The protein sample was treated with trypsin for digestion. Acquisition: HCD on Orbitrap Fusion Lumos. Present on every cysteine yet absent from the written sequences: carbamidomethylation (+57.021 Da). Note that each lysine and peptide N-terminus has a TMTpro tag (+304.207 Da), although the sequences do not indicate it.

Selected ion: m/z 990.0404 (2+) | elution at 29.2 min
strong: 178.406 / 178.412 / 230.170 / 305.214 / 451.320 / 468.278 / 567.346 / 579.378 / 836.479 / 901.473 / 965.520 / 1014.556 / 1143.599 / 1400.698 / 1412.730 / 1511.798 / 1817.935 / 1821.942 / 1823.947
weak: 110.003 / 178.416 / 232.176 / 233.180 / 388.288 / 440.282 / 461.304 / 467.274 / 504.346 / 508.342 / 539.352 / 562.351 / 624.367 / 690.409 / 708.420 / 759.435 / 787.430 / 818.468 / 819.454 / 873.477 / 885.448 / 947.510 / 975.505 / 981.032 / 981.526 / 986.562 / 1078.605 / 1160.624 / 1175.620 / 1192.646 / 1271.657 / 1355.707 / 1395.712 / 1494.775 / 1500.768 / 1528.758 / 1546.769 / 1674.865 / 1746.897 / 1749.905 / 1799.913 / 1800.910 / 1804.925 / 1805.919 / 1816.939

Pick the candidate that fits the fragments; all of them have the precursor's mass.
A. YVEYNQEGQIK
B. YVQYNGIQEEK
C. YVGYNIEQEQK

YVGYNIEQEQK, option C. Compare the matched b and y ions: 6 for A, 6 for B and 20 for C.

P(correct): 99%
Explained peaks: 468.278 = b_1, 567.346 = b_2, 901.473 = b_5, 451.320 = y_1, 1143.599 = b_7, 965.520 = y_5, 1412.730 = y_9, 1014.556 = b_6, 579.378 = y_2, 1400.698 = b_9, 836.479 = y_4, 1511.798 = y_10, 305.214 = cleaved tag, 981.526 = precursor-NH3^2, 1271.657 = b_8, 1192.646 = y_7, 624.367 = b_3, 787.430 = b_4, 708.420 = y_3, 440.282 = a_1, 1528.758 = b_10, 1078.605 = y_6, 759.435 = a_4, 819.454 = y_4-NH3, 562.351 = y_2-NH3, 981.032 = precursor-H2O^2, 539.352 = a_2, 986.562 = a_6, 1355.707 = y_8, 947.510 = y_5-H2O, 690.409 = y_3-H2O, 1175.620 = y_7-NH3, 1395.712 = y_9-NH3, 873.477 = a_5, 818.468 = y_4-H2O, 1500.768 = a_10, 1494.775 = y_10-NH3